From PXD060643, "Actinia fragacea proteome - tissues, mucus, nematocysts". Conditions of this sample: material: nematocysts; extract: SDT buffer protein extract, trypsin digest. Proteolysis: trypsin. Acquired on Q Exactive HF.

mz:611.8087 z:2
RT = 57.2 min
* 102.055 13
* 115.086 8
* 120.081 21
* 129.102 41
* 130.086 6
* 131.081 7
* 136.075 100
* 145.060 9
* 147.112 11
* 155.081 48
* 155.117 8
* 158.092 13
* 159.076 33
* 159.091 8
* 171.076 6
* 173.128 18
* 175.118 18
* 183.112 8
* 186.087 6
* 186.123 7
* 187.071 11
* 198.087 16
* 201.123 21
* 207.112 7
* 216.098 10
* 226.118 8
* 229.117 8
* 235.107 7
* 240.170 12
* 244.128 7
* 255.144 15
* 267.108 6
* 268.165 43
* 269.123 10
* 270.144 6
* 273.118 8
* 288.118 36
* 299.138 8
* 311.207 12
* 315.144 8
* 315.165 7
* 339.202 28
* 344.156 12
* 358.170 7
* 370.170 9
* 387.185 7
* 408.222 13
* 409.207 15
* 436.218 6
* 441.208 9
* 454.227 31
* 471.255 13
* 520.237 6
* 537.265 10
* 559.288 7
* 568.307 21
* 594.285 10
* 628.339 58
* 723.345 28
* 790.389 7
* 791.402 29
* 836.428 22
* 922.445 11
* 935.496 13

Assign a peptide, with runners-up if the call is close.
TGEVLWQFDK
P(correct): 99%
Competing matches: n/a

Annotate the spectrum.
y1 at 147.112, y3 at 409.207, y4 at 537.265, y5 at 723.345, y6 at 836.428, y7 at 935.496, b2 at 159.076, b3 at 288.118, b4 at 387.185, y1-H2O at 129.102, y1-NH3 at 130.086, y2-H2O at 244.128, y4-NH3 at 520.237, a2 at 131.081, imm. E at 102.055, imm. F at 120.081, imm. W at 159.091

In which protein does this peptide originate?
Uncharacterized protein LOC116291382 (LOC116291382, A0A6P8HF83, Actinia tenebrosa), residues 830 to 839.

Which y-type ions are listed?
y1, y3, y4, y5, y6 and y7.